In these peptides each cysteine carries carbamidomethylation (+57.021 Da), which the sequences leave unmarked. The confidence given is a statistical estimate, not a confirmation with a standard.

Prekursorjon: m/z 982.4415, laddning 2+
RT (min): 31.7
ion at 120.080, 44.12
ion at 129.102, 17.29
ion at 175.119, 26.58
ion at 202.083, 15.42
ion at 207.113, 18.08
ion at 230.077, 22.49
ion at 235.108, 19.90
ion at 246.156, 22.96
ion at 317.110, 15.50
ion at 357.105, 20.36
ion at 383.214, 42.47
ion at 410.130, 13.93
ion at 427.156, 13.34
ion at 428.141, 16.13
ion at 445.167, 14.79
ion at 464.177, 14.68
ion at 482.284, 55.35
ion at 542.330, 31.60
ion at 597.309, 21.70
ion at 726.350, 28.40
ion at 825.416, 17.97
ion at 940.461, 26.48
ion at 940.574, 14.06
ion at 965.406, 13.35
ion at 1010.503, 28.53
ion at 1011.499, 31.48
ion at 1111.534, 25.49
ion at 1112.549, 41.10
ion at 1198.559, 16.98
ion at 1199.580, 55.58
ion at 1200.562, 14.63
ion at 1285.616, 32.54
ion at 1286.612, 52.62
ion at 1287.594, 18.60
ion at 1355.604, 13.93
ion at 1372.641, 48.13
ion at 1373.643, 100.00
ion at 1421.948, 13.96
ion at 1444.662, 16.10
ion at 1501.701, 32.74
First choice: FSNDGASSSTANVEDVHAR
Conf.: 0.99
Modified residues: none
Calculated monoisotopic mass: 1962.8668 Da
Mass error: +0.9 ppm
Bond coverage: 14 of 18
Organism: Homo sapiens
Residues the ladder does not order: F1-S2, N3-D4, G5-A6, A11-N12
Interpreted peaks:
- 175.119: y1
- 246.156: y2
- 383.214: y3
- 482.284: y4
- 597.309: y5
- 726.350: y6
- 825.416: y7
- 1010.503: y9
- 1111.534: y10
- 1198.559: y11
- 1285.616: y12
- 1372.641: y13
- 235.108: b2
- 464.177: b4
- 1355.604: y13-NH3
- 207.113: a2
- 202.083: int SN
- 230.077: int ND
- 317.110: int SND
- 120.080: imm. F
- 1011.499: y9 13C

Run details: The specimen is from Homo sapiens. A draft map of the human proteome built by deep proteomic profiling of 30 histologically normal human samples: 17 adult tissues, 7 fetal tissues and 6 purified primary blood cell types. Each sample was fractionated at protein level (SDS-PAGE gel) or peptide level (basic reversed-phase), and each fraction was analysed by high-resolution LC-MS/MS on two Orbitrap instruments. Recorded for this sample: clinical group: histologically normal; time: adult; material: retina; extract: basic reversed-phase peptide fractionation; method: basic reversed-phase fractionation, LTQ Orbitrap Elite; fraction: 18. Fragment ions were generated by HCD.